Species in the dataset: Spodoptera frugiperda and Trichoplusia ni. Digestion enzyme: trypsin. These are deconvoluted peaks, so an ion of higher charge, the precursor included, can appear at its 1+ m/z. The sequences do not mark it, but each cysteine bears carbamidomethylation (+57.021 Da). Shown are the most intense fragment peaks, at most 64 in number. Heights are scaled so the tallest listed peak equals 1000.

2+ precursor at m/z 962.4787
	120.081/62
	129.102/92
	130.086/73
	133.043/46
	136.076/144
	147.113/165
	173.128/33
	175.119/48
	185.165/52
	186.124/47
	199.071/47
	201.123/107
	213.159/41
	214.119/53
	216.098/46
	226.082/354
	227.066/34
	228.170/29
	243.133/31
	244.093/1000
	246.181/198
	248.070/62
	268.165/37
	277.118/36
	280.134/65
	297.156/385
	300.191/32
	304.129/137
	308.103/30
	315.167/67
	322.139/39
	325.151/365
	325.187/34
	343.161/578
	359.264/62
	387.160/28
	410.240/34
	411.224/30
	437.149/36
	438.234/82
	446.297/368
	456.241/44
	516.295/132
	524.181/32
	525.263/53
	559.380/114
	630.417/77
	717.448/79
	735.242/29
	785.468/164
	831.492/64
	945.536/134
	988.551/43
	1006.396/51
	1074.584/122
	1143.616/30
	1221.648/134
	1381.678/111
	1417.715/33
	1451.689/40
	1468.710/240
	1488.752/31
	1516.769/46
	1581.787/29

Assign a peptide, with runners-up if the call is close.
- ENVLSCFENNSAISIVK (99%)

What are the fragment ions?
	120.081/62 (immonium F)
	129.102/92 (y1-H2O)
	130.086/73 (y1-NH3)
	133.043/46 (immonium C(cam))
	136.076/144 (?)
	147.113/165 (y1)
	173.128/33 (int(LS-CO))
	175.119/48 (?)
	185.165/52 (int(VL-CO))
	186.124/47 (int(NV-CO))
	199.071/47 (?)
	201.123/107 (int(LS))
	213.159/41 (int(VL))
	214.119/53 (int(NV))
	216.098/46 (a2)
	226.082/354 (b2-H2O)
	227.066/34 (b2-NH3)
	228.170/29 (y2-H2O)
	243.133/31 (?)
	244.093/1000 (b2)
	246.181/198 (y2)
	248.070/62 (int(SC))
	268.165/37 (?)
	277.118/36 (int(FE))
	280.134/65 (?)
	297.156/385 (?)
	300.191/32 (int(VLS))
	304.129/137 (?)
	308.103/30 (?)
	315.167/67 (a3)
	322.139/39 (?)
	325.151/365 (b3-H2O)
	325.187/34 (?)
	343.161/578 (b3)
	359.264/62 (y3)
	387.160/28 (int(NNSA))
	410.240/34 (?)
	411.224/30 (?)
	437.149/36 (int(CFE))
	438.234/82 (b4-H2O)
	446.297/368 (y4)
	456.241/44 (b4)
	516.295/132 (?)
	524.181/32 (int(SCFE))
	525.263/53 (b5-H2O)
	559.380/114 (y5)
	630.417/77 (y6)
	717.448/79 (y7)
	735.242/29 (?)
	785.468/164 (?)
	831.492/64 (y8)
	945.536/134 (y9)
	988.551/43 (?)
	1006.396/51 (?)
	1074.584/122 (y10)
	1143.616/30 (?)
	1221.648/134 (y11)
	1381.678/111 (y12)
	1417.715/33 (?)
	1451.689/40 (y13-NH3)
	1468.710/240 (y13)
	1488.752/31 (?)
	1516.769/46 (?)
	1581.787/29 (y14)

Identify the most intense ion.
That's b2 at m/z 244.093, in other words the first 2 residues (EN), charge 1+.

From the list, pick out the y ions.
y1, y2, y3, y4, y5, y6, y7, y8, y9, y10, y11, y12, y13 and y14.